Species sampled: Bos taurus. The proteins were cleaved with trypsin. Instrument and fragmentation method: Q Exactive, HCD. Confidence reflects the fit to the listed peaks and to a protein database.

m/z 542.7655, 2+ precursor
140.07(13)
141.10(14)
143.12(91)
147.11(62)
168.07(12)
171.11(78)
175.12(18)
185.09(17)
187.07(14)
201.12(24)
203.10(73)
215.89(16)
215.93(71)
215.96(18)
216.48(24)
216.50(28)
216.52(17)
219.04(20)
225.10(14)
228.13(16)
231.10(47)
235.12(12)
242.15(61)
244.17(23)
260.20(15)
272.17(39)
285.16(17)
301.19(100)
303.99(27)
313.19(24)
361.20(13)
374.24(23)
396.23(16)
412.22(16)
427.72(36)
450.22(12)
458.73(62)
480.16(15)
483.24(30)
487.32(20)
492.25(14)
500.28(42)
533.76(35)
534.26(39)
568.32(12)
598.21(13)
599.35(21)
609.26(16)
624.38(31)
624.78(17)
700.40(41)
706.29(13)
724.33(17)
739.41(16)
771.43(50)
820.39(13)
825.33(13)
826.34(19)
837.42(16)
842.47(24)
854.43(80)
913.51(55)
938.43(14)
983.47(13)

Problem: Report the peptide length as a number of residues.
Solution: 9 residues.

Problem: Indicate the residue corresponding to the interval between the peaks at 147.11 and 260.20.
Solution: The gap amounts to 113.09; the matching residue is leucine or isoleucine (L/I) at residue mass 113.08.

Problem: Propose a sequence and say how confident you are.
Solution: TEN[Deamidated]DHINLK (confidence 99%)

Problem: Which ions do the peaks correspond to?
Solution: 854.43 (y7); 203.10 (a2); 147.11 (y1); 231.10 (b2); 534.26 (prec-NH3 2+); 427.72 (y7 2+); 533.76 (prec-H2O 2+); 624.38 (y5); 483.24 (y8-H2O 2+); 374.24 (y3); 244.17 (y4 2+); 487.32 (y4); 837.42 (y7-NH3); 739.41 (y6); 260.20 (y2); 492.25 (y8 2+); 938.43 (b8); 598.21 (b5); 361.20 (y6-H2O 2+); 983.47 (y8); 825.33 (b7)